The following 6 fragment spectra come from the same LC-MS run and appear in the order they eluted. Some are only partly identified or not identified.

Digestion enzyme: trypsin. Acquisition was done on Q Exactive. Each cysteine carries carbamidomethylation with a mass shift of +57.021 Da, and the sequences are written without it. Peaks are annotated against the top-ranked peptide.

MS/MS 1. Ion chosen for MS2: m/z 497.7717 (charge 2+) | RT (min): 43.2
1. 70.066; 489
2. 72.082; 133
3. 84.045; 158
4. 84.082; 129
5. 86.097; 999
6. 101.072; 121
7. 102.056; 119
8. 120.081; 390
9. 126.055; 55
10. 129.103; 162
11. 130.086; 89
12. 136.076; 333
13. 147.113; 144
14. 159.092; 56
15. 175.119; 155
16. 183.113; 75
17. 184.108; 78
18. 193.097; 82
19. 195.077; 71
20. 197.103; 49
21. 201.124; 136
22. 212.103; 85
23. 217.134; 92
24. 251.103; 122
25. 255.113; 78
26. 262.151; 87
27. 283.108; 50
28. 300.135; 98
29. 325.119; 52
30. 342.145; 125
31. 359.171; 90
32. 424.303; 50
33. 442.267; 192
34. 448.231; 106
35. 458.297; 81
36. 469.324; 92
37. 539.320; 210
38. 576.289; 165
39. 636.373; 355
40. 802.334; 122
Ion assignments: P immonium (70.066) | K-17 immonium (84.082) | F immonium (120.081) | y1-18 (129.103) | y1-17 (130.086) | y1 (147.113) | a2 (184.108) | b2-17 (195.077) | b2 (212.103) | b3-17 (342.145) | b3 (359.171) | y4 (442.267) | y5 (539.320) | y6 (636.373)
ID: NPFPPPPTK
Chance of being right: 0.95
Runners-up: nothing close

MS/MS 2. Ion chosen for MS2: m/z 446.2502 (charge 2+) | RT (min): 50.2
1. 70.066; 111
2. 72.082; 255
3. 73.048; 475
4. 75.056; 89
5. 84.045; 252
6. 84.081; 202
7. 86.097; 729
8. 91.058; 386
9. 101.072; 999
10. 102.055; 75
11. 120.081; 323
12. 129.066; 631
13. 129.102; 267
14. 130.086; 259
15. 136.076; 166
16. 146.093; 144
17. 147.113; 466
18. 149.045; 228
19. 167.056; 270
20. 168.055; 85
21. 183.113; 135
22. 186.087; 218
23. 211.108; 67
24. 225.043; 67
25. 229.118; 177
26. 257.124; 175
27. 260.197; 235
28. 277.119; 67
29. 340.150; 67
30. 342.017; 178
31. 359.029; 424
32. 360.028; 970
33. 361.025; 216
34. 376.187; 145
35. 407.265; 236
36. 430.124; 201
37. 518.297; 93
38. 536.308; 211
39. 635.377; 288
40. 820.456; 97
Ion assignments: V immonium (72.082) | E-18 immonium (84.045) | K-17 immonium (84.081) | L/I immonium (86.097) | a2 (101.072) | E immonium (102.055) | F immonium (120.081) | b2 (129.066) | y1-18 (129.102) | y1-17 (130.086) | y1 (147.113) | internal GQ (186.087) | internal VE-18 (211.108) | internal VE (229.118) | b3 (257.124) | y2 (260.197) | internal EF (277.119) | internal VEF (376.187) | y3 (407.265) | y4-18 (518.297) | y4 (536.308) | y5 (635.377) | y7 (820.456)
ID: AGQVEFLK
Chance of being right: 0.99
Runners-up: nothing close

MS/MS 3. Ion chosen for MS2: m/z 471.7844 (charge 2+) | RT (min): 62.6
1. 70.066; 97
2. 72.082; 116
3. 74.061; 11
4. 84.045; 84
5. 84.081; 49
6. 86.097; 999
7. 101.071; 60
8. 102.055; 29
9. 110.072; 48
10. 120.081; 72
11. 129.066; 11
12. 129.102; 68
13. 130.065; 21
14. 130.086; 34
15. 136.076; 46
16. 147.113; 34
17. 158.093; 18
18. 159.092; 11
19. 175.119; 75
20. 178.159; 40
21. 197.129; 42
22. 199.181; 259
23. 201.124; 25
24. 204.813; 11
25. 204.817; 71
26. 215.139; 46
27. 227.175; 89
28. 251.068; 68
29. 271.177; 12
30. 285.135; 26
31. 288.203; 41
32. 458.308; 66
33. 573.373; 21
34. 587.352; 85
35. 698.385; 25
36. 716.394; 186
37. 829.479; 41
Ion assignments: E-18 immonium (84.045) | L/I immonium (86.097) | E immonium (102.055) | y1-17 (158.093) | y1 (175.119) | a2 (199.181) | b2 (227.175) | y2-17 (271.177) | y2 (288.203) | y4 (458.308) | y5 (587.352) | y6-18 (698.385) | y6 (716.394) | y7 (829.479)
ID: LLEEGLLR
Chance of being right: 0.98
Runners-up: nothing close

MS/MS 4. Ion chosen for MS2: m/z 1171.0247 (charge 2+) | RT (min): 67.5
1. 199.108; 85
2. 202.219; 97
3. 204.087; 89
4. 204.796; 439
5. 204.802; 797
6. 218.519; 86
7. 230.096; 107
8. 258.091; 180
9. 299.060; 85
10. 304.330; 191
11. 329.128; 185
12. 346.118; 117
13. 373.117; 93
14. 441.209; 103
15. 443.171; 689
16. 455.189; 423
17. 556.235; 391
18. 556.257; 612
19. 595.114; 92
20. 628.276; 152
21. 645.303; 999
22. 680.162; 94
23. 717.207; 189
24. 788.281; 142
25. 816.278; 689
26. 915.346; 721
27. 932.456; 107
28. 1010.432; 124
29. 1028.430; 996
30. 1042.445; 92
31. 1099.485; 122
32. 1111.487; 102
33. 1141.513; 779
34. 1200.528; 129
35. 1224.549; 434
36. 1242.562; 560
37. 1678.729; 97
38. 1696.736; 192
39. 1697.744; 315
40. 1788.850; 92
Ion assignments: internal TP (199.108) | internal PC-28 (230.096) | internal PC (258.091) | internal PCA (329.128) | internal CAN (346.118) | internal DPC (373.117) | internal TPNQ (441.209) | internal PCAN (443.171) | internal PNQD (455.189) | internal PCANL (556.257) | y6-17 (628.276) | y6 (645.303) | b6 (717.207) | a7 (788.281) | b7 (816.278) | b8 (915.346) | b9 (1028.430) | y10 (1099.485) | b10 (1141.513) | y11 (1200.528) | b11-18 (1224.549) | b11 (1242.562) | b15-18 (1678.729) | b15 (1696.736) | b15+i (1697.744)
ID: CCDGSHVVLITPNQDPCANLA
Chance of being right: 0.90
Runners-up: nothing close

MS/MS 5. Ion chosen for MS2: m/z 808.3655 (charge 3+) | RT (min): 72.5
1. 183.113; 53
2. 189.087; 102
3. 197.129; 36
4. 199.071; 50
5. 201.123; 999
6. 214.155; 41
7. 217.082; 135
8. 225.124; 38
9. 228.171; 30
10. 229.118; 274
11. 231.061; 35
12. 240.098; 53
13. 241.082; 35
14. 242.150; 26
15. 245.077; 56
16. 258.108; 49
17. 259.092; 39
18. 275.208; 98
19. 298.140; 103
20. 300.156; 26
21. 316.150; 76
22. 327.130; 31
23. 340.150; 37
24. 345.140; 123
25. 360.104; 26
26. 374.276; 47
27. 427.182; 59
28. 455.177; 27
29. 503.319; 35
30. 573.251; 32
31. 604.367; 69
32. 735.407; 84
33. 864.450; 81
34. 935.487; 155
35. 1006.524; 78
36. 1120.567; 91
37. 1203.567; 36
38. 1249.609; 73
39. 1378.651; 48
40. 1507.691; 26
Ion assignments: internal SE-28 (189.087) | internal SE-18 (199.071) | a2 (201.123) | internal QL-28 (214.155) | internal SE (217.082) | internal VK (228.171) | b2 (229.118) | internal DD (231.061) | internal EQ-18 (240.098) | internal EE-18 (241.082) | internal QL (242.150) | internal DE (245.077) | internal EQ (258.108) | internal EE (259.092) | y2 (275.208) | b3-18 (298.140) | b3 (316.150) | internal SEQ-18 (327.130) | internal SEQ (345.140) | internal DDE (360.104) | y3 (374.276) | b4-18 (427.182) | y4 (503.319) | b5 (573.251) | y5 (604.367) | y6 (735.407) | y7 (864.450) | y8 (935.487) | y9 (1006.524) | y10 (1120.567) | y11 (1249.609) | y12 (1378.651) | y13 (1507.691)
ID: DLSEQLDDEEENAAEMTEVKK
Chance of being right: 0.99
Runners-up: nothing close

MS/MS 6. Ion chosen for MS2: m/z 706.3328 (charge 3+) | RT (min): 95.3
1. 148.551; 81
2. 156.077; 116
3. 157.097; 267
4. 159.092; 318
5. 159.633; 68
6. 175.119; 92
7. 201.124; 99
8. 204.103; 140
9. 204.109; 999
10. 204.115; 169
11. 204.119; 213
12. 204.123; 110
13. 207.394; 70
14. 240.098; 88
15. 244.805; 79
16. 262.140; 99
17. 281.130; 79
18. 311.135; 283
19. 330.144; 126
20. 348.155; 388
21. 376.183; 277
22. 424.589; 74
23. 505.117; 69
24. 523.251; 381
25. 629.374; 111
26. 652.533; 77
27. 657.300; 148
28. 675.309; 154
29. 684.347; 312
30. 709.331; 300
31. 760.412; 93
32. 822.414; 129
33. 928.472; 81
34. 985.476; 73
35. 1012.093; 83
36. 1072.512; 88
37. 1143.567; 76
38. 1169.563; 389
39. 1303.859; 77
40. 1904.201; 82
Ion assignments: -
ID: no confident match